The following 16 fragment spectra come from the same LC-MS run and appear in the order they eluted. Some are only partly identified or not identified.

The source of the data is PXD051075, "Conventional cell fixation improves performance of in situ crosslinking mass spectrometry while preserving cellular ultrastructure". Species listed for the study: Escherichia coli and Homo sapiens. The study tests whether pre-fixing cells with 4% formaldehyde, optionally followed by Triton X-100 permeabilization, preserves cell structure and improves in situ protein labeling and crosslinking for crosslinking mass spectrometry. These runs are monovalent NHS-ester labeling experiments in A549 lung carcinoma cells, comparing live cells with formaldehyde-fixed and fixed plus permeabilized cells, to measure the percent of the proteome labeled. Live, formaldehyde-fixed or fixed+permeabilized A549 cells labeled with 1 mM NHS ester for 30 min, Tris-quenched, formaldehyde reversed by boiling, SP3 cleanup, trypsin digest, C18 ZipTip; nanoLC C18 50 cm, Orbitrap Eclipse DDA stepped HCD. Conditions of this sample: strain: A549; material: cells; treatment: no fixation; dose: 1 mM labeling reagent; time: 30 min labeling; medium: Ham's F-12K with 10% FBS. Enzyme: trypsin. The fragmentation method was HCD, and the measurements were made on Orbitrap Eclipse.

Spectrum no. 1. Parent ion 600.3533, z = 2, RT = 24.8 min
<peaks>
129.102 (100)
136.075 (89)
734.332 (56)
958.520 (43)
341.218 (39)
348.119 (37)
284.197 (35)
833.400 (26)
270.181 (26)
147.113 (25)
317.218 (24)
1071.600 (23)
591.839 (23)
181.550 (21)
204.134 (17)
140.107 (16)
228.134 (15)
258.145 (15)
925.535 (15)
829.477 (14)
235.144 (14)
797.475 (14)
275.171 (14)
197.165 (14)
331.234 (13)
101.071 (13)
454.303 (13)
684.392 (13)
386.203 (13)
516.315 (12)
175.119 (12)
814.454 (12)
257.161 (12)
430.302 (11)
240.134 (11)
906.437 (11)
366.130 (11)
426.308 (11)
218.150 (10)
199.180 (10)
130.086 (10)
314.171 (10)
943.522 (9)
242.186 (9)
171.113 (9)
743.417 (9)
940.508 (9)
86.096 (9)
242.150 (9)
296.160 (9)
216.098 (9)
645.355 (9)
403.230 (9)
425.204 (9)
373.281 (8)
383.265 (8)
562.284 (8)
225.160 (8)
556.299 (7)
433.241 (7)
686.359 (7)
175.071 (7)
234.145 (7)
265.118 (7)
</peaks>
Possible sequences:
* KIEK[+56.0262]EIQQK: very likely
Bonds covered: 8 of 8
Residues whose order the peaks leave open: none
Peak labels:
* 129.102 = y1-H2O+
* 958.520 = y7+
* 147.113 = y1+
* 1071.600 = y8+
* 591.839 = parent-NH3++
* 258.145 = y2-NH3+
* 925.535 = b7+
* 829.477 = y6+
* 797.475 = b6+
* 275.171 = y2+
* 101.071 = immonium Q
* 684.392 = b5+
* 386.203 = y3-NH3+
* 516.315 = y4+
* 257.161 = y2-H2O+
* 130.086 = y1-NH3+
* 242.186 = b2+
* 940.508 = y7-H2O+
* 86.096 = immonium L/I
* 645.355 = y5+
* 403.230 = y3+
* 225.160 = b2-NH3+
* 556.299 = IEK[+56.0262]E internal

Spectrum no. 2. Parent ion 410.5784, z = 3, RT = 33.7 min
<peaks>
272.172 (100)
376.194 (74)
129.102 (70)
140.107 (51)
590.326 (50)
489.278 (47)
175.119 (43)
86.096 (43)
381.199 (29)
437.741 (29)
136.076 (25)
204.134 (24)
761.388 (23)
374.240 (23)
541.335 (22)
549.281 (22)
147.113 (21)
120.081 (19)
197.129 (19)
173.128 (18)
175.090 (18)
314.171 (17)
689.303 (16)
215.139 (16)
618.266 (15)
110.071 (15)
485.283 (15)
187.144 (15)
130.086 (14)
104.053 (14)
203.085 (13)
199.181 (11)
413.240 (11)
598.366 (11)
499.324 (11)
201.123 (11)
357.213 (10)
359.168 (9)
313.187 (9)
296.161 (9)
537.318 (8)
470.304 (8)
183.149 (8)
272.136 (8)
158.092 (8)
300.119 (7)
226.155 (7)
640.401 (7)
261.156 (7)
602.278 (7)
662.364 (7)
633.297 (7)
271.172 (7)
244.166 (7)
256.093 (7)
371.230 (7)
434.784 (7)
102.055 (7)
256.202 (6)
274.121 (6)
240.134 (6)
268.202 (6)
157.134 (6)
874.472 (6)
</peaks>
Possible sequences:
* KVEK[+56.0262]VTISNR: very likely
Bonds covered: 6 of 9
Residues whose order the peaks leave open: K1-E3, S8-N9
Peak labels:
* 376.194 = y3+
* 590.326 = y5+
* 489.278 = y4+
* 175.119 = y1+
* 86.096 = immonium L/I
* 541.335 = b4+
* 413.240 = VEK[+56.0262] internal
* 357.213 = b3+
* 359.168 = y3-NH3+
* 272.136 = y2-NH3+
* 158.092 = y1-NH3+
* 640.401 = b5+
* 271.172 = b4++
* 371.230 = b6++
* 102.055 = immonium E

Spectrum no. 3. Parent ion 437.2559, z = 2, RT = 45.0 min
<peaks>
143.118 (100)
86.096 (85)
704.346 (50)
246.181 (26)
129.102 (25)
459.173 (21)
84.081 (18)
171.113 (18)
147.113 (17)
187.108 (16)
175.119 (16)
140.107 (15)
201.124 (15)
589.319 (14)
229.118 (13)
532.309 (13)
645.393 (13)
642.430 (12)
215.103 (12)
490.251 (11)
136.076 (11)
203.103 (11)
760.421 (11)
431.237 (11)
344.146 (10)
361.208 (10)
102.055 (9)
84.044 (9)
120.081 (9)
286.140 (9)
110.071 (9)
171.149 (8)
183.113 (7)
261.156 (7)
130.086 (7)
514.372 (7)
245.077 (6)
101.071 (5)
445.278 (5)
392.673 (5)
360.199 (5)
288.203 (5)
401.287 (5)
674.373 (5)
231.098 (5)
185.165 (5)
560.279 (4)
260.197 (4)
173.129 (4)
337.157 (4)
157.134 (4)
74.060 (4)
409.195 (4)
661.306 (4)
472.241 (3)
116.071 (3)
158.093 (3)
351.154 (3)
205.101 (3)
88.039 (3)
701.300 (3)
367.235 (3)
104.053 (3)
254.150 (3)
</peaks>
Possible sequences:
* LDLSK[+56.0262]NK: toss-up
* VEISNAIK: long shot
Peak labels, assuming the first:
* 86.096 = immonium L/I
* 129.102 = y1-H2O+
* 84.081 = immonium K-NH3
* 147.113 = y1+
* 201.124 = a2+
* 229.118 = b2+
* 532.309 = y4+
* 645.393 = y5+
* 760.421 = y6+
* 261.156 = y2+
* 130.086 = y1-NH3+
* 445.278 = y3+
* 88.039 = immonium D

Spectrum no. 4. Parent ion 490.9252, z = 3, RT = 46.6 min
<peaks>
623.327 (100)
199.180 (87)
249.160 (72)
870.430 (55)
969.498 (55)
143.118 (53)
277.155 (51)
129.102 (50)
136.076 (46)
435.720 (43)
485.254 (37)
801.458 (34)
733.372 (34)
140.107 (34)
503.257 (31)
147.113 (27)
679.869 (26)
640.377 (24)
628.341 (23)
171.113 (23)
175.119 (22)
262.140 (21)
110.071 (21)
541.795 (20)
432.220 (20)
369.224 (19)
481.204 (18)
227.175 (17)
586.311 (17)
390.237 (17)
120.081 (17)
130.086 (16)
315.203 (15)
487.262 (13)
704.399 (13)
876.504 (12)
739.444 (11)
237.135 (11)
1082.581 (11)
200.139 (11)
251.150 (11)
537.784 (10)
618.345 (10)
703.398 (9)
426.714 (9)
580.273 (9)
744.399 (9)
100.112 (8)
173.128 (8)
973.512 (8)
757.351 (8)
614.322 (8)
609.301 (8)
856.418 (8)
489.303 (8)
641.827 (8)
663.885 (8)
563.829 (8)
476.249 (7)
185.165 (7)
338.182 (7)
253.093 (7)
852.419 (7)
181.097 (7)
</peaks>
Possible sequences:
* GIEPTGN[+0.9840]MVKQPAK: very likely
Bonds covered: 7 of 13
Residues whose order the peaks leave open: G1-I2, G6-N7, M8-Q11, P12-A13
Peak labels:
* 143.118 = a2+
* 129.102 = y1-H2O+
* 485.254 = parent-NH3+++
* 801.458 = y7+
* 147.113 = y1+
* 171.113 = b2+
* 586.311 = y11++
* 130.086 = y1-NH3+
* 315.203 = y3+
* 487.262 = y9++
* 200.139 = y2-H2O+
* 537.784 = y10++
* 973.512 = y9+
* 641.827 = y12-H2O++

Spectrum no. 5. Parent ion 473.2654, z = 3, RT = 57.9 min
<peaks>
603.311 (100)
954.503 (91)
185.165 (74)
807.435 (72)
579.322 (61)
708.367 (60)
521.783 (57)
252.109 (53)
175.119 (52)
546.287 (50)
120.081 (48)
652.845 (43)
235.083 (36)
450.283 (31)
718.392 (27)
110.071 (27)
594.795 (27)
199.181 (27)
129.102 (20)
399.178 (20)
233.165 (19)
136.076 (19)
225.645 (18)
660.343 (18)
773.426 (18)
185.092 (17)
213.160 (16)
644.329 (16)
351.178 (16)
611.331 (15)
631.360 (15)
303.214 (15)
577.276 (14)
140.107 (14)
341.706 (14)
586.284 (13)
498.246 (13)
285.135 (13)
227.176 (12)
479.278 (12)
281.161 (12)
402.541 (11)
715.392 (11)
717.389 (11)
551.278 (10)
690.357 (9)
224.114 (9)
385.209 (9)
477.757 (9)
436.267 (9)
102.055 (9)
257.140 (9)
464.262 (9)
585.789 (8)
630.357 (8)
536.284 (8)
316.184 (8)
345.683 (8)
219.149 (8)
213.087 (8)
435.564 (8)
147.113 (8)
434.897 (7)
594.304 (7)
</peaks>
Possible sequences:
* LFAEK[+56.0262]INKNER: likely
Peak labels:
* 579.322 = y9++
* 175.119 = y1+
* 120.081 = immonium F
* 233.165 = a2+
* 660.343 = y5+
* 773.426 = y6+
* 479.278 = y7++
* 102.055 = immonium E

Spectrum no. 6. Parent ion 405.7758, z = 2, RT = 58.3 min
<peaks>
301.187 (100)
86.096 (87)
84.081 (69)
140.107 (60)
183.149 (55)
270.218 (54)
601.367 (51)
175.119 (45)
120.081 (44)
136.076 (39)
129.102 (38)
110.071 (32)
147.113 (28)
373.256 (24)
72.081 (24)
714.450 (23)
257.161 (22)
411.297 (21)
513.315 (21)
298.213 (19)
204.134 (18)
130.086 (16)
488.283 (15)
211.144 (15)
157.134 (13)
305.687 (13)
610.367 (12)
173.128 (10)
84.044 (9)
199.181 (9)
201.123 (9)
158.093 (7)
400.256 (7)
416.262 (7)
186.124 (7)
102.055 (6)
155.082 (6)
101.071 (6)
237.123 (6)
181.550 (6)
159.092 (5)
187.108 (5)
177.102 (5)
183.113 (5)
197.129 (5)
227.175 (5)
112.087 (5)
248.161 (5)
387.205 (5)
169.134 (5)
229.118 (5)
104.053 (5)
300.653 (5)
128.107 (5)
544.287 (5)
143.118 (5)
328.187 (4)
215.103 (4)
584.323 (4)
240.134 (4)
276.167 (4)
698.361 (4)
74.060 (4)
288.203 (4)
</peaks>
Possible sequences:
* K[+56.0262]LLVPGK: very likely
Bonds covered: 5 of 6
Residues whose order the peaks leave open: K1-L2
Peak labels:
* 301.187 = y3+
* 86.096 = immonium L/I
* 84.081 = immonium K-NH3
* 270.218 = a2+
* 129.102 = y1-H2O+
* 147.113 = y1+
* 72.081 = immonium V
* 411.297 = b3+
* 298.213 = b2+
* 204.134 = y2+
* 130.086 = y1-NH3+
* 157.134 = a1+
* 400.256 = y4+
* 186.124 = y2-H2O+
* 187.108 = y2-NH3+

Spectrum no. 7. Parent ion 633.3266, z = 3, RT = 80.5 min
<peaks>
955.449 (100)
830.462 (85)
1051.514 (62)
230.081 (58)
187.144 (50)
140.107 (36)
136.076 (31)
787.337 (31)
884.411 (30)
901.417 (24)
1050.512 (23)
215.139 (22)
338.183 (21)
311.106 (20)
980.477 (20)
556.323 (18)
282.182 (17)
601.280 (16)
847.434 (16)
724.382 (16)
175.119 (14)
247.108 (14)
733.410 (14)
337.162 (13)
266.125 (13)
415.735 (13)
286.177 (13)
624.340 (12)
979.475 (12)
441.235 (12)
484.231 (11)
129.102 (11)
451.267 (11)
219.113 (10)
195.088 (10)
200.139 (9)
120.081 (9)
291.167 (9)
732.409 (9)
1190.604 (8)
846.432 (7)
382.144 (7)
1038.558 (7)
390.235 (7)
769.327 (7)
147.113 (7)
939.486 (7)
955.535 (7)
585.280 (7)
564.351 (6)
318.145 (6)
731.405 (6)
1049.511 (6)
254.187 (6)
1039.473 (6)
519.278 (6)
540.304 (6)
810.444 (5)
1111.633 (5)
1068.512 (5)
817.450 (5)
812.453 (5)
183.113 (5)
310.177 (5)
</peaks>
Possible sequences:
* GHAAFTSDPK[+56.0262]PTIEVSGK: very likely
Bonds covered: 12 of 17
Residues whose order the peaks leave open: G1-H2, S7-D8, P9-K10, T12-I13, S16-G17
Peak labels:
* 830.462 = y8+
* 787.337 = b8+
* 556.323 = y10++
* 733.410 = y7+
* 337.162 = b4+
* 266.125 = b3+
* 415.735 = y8++
* 441.235 = PTIE internal
* 484.231 = b5+
* 129.102 = y1-H2O+
* 195.088 = b2+
* 120.081 = immonium F
* 291.167 = y3+
* 390.235 = y4+
* 769.327 = b8-H2O+
* 147.113 = y1+
* 585.280 = b6+
* 519.278 = y5+
* 540.304 = PTIEV internal
* 1111.633 = y10+
* 1068.512 = b10+
* 812.453 = y8-H2O+

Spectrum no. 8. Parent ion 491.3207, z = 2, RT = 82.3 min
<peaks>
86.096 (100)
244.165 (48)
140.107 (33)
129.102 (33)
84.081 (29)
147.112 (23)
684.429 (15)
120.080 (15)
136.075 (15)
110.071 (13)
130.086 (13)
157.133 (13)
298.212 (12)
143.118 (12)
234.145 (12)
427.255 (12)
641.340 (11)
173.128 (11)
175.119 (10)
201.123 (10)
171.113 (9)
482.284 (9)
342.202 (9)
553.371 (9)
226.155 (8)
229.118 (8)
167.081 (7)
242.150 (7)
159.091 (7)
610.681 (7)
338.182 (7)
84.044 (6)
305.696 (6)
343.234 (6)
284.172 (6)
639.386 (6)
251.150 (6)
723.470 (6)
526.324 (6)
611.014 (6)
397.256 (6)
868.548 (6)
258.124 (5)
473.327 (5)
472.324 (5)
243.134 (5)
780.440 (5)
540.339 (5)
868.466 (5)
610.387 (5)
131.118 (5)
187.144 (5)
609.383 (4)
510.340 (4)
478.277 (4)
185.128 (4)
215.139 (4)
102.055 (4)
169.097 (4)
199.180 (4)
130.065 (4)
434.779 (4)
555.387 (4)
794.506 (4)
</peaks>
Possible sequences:
* LK[+56.0262]ELVVPK: very likely
Bonds covered: 7 of 7
Residues whose order the peaks leave open: none
Peak labels:
* 86.096 = immonium L/I
* 244.165 = y2+
* 129.102 = y1-H2O+
* 84.081 = immonium K-NH3
* 147.112 = y1+
* 684.429 = y6+
* 130.086 = y1-NH3+
* 298.212 = b2+
* 427.255 = b3+
* 342.202 = ELV internal
* 226.155 = y2-H2O+
* 84.044 = immonium E-H2O
* 343.234 = y3+
* 526.324 = K[+56.0262]ELV internal
* 868.548 = y7+
* 540.339 = b4+
* 102.055 = immonium E
* 434.779 = y7++
* 555.387 = y5+

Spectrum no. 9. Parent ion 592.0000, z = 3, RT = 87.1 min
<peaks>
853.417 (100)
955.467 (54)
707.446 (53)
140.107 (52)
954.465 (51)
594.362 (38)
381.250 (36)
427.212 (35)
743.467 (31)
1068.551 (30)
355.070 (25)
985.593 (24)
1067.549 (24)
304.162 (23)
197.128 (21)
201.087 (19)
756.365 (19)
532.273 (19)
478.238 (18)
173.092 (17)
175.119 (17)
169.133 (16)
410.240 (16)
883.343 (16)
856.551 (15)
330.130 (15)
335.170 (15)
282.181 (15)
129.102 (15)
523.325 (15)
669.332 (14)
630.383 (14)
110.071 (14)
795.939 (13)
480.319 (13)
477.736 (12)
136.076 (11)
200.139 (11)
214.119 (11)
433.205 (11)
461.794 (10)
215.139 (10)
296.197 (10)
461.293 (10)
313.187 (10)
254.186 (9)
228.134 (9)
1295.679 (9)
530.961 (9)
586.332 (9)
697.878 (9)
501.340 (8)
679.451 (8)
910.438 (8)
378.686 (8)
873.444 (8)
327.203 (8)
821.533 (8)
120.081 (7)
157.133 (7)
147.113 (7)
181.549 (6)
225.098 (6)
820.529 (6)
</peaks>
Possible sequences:
* K[+56.0262]PVVNIITPSHVEER: toss-up
* [+56.0262]-KPVVNIITPSHVEER: long shot
Peak labels, assuming the first:
* 853.417 = y7+
* 955.467 = y8+ M+1
* 707.446 = b6+
* 954.465 = y8+
* 594.362 = b5+
* 381.250 = b3+
* 427.212 = y7++
* 1068.551 = y9+ M+1
* 1067.549 = y9+
* 304.162 = y2+
* 197.128 = PV internal
* 756.365 = y6+
* 532.273 = y4+
* 175.119 = y1+
* 169.133 = PV-CO internal
* 410.240 = PVVN internal
* 335.170 = y5++
* 282.181 = b2+
* 523.325 = PVVNI internal
* 669.332 = y5+
* 110.071 = immonium H
* 480.319 = b4+
* 477.736 = y8++
* 200.139 = NI-CO internal
* 214.119 = VN internal
* 433.205 = y3+
* 461.794 = b8++ M+1
* 215.139 = IT internal
* 296.197 = PVV internal
* 461.293 = b8++
* 313.187 = VVN internal
* 254.186 = a2+
* 228.134 = NI internal
* 679.451 = a6+
* 378.686 = y6++
* 327.203 = VNI internal
* 157.133 = a1+
* 225.098 = SH internal
* 820.529 = b7+

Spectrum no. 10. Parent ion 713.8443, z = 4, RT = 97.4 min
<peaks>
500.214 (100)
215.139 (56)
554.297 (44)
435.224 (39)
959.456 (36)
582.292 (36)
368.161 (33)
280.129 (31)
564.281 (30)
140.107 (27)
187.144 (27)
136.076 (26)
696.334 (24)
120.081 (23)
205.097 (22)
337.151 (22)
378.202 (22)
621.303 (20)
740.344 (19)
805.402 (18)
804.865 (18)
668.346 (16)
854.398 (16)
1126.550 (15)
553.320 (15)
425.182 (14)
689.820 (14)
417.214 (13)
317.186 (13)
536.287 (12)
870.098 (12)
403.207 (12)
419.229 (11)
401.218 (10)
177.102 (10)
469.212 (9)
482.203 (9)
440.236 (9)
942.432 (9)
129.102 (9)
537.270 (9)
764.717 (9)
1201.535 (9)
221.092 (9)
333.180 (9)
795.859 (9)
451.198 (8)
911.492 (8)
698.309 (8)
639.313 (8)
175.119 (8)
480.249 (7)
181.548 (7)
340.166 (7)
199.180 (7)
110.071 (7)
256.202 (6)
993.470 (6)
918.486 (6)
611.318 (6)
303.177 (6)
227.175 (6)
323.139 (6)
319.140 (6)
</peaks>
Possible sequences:
* EDDSIRPFK[+56.0262]VETSDEEIHDLHQR with an M+1 precursor: very likely
Bonds covered: 12 of 22
Residues whose order the peaks leave open: E1-I5, R6-K9, S13-E16
Peak labels:
* 120.081 = immonium F
* 740.344 = y12++
* 805.402 = y6+
* 804.865 = y13++
* 668.346 = y5+
* 854.398 = y14++
* 1126.550 = b9-H2O+
* 553.320 = y4+
* 689.820 = y11++
* 403.207 = y6++
* 440.236 = y3+
* 942.432 = b8-H2O+
* 764.717 = y18+++
* 795.859 = y13-H2O++
* 698.309 = b6-H2O+
* 175.119 = y1+
* 110.071 = immonium H
* 918.486 = y7+
* 303.177 = y2+

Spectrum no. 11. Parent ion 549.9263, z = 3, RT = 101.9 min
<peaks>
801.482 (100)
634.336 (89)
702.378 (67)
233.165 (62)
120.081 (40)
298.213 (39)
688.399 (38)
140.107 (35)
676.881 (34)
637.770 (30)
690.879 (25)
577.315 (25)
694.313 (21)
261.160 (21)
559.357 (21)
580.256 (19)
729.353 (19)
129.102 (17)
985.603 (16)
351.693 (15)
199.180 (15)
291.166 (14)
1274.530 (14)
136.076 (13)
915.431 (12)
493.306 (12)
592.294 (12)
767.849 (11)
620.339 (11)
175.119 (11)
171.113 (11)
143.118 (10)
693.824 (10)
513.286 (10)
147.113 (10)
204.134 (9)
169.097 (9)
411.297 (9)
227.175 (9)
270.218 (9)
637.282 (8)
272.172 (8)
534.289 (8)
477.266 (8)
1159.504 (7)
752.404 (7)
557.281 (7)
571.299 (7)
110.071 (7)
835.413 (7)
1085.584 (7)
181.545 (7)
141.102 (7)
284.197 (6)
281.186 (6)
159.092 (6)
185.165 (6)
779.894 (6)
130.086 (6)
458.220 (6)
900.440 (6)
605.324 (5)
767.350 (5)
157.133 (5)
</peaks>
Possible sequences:
* KPENSEC[+57.0215]DATAK[+56.0262]NK: toss-up
Peak labels:
* 688.399 = y6+
* 694.313 = b12++
* 261.160 = y2+
* 129.102 = y1-H2O+
* 147.113 = y1+
* 169.097 = b3-H2O++
* 130.086 = y1-NH3+

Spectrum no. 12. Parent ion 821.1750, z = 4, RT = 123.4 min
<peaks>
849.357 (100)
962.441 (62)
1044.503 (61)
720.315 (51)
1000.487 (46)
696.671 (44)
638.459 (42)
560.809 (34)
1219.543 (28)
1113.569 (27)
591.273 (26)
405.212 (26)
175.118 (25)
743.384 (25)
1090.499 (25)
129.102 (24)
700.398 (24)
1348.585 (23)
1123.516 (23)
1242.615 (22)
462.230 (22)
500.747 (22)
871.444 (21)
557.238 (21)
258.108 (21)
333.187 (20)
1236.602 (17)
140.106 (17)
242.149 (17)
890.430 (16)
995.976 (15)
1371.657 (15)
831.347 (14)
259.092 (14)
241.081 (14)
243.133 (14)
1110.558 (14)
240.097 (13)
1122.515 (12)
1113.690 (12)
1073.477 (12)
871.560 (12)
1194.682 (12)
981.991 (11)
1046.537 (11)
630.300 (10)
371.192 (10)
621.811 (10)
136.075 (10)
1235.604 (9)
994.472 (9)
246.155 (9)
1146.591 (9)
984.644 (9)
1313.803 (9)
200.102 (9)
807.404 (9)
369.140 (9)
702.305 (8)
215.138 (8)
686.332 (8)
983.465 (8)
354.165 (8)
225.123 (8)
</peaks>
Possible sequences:
* K[+56.0262]KLLVPC[+57.0215]ALDPPNPNC[+57.0215]YVC[+57.0215]ASKPEVTVR: long shot
* KK[+56.0262]LLVPC[+57.0215]ALDPPNPNC[+57.0215]YVC[+57.0215]ASKPEVTVR: long shot
Peak labels, assuming the first:
* 1044.503 = y18++
* 696.671 = y18+++
* 638.459 = b5+
* 175.118 = y1+
* 700.398 = y6+
* 890.430 = y15++
* 995.976 = y17++
* 1194.682 = b10+
* 136.075 = immonium Y
* 1146.591 = y10+

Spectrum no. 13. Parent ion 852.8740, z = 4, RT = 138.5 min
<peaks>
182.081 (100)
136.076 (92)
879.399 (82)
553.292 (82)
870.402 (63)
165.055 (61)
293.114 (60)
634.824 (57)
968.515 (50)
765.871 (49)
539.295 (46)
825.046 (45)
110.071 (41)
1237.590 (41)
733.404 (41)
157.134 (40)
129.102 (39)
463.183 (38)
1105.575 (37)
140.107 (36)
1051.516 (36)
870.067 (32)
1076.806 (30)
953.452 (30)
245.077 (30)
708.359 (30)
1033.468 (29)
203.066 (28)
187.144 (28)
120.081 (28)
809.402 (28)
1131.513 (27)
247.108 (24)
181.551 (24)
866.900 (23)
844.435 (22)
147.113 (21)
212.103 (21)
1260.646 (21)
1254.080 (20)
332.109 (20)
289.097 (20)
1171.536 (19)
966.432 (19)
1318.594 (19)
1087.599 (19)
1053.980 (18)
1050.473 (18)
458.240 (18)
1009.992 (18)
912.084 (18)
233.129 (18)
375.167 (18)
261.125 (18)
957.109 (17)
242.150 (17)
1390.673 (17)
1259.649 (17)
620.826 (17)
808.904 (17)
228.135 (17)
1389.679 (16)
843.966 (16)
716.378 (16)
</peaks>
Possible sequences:
* AIDGLDRNLHYFN[+0.9840]SDSFASHPNYPYSDEY: very likely
Bonds covered: 10 of 28
Residues whose order the peaks leave open: A1-L9, S14-D15, S16-H20, P21-N22, P24-E28
Peak labels:
* 182.081 = y1+
* 136.076 = immonium Y
* 879.399 = b23+++
* 553.292 = b10++
* 293.114 = y2-H2O+
* 634.824 = b11++
* 968.515 = b9+
* 765.871 = b13++
* 825.046 = b22+++
* 110.071 = immonium H
* 157.134 = a2+
* 463.183 = PYSD internal
* 1105.575 = b10+
* 245.077 = DE internal
* 708.359 = b12++
* 203.066 = N[+0.9840]S internal
* 120.081 = immonium F
* 1131.513 = b20++
* 866.900 = b15++
* 212.103 = PN internal
* 332.109 = SDE internal
* 1171.536 = b21-NH3++
* 1318.594 = b23++
* 1053.980 = b19-H2O++
* 233.129 = YP-CO internal
* 375.167 = PNY internal
* 261.125 = YP internal
* 228.135 = NL internal

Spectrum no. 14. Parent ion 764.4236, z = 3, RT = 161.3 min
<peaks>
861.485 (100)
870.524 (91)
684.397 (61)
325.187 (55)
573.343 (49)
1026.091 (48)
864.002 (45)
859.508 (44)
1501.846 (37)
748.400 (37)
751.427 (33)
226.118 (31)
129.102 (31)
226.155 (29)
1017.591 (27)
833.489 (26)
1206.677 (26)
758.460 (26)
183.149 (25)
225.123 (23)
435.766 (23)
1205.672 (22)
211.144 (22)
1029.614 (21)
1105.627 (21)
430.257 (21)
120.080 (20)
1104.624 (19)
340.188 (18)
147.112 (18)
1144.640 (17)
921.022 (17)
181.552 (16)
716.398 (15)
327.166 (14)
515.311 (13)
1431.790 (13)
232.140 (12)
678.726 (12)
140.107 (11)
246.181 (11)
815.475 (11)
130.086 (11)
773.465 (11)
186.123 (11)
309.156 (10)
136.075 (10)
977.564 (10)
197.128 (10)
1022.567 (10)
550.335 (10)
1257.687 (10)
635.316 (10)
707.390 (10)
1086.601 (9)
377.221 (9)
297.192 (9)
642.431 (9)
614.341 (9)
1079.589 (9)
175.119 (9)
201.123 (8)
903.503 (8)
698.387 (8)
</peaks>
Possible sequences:
* YRDTVLLPQTSFPMK[+56.0262]LLGR: very likely
Bonds covered: 11 of 18
Residues whose order the peaks leave open: Y1-V5, P8-Q9, K15-L17
Peak labels:
* 861.485 = b7+
* 870.524 = y7+
* 748.400 = b6+
* 1017.591 = y8+
* 833.489 = a7+
* 1206.677 = y10+ M+1
* 435.766 = y7++
* 1205.672 = y10+
* 1105.627 = y9+ M+1
* 120.080 = immonium F
* 1104.624 = y9+
* 327.166 = PQT internal
* 232.140 = y2+
* 773.465 = y6+
* 309.156 = b5-H2O++
* 136.075 = immonium Y
* 635.316 = b5+
* 1086.601 = b9+
* 642.431 = y5+
* 175.119 = y1+

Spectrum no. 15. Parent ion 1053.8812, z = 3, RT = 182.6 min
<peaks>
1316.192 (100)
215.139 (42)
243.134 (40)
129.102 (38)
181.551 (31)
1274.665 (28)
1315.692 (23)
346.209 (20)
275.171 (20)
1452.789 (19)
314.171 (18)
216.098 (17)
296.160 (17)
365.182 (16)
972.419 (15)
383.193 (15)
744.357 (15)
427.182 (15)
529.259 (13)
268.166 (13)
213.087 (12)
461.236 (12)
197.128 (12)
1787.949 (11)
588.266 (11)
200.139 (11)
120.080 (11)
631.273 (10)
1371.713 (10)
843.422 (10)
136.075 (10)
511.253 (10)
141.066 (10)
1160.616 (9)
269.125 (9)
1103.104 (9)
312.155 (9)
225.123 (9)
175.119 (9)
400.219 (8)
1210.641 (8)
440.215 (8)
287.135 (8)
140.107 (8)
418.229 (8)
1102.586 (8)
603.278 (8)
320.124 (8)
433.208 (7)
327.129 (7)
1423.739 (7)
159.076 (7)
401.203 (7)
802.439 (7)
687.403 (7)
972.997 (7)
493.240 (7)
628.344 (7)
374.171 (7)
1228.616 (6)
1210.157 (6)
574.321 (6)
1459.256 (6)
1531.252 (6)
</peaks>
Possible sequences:
* TVQVVPHITDAVQEWVMNQAKVPVDGNK[+56.0262] with an M+1 precursor: toss-up
* LQIQGFQESLGEGIRAAAFSNSVKVEHSR with an M+1 precursor: long shot
Peak labels, assuming the first:
* 1371.713 = b13-NH3+
* 843.422 = b15-H2O++
* 312.155 = b3-NH3+

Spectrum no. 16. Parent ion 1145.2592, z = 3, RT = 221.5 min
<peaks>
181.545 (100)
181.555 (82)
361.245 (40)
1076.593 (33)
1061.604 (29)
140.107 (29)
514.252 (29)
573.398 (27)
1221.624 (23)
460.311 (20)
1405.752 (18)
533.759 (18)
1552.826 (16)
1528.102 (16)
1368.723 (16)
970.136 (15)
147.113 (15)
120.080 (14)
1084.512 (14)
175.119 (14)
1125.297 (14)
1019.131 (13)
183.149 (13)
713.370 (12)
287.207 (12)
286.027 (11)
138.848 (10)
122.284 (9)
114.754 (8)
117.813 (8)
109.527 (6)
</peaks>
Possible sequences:
* LAPITSDPTEATAVGAVEASFK[+56.0262]C[+57.0215]C[+57.0215]SGAIIVLTK: toss-up
Peak labels:
* 361.245 = y3+
* 1061.604 = y10+
* 514.252 = PITSD internal
* 573.398 = y5+
* 1221.624 = y11+
* 460.311 = y4+
* 1405.752 = y12+
* 1552.826 = y13+
* 1368.723 = y26++
* 147.113 = y1+
* 120.080 = immonium F
* 287.207 = y5++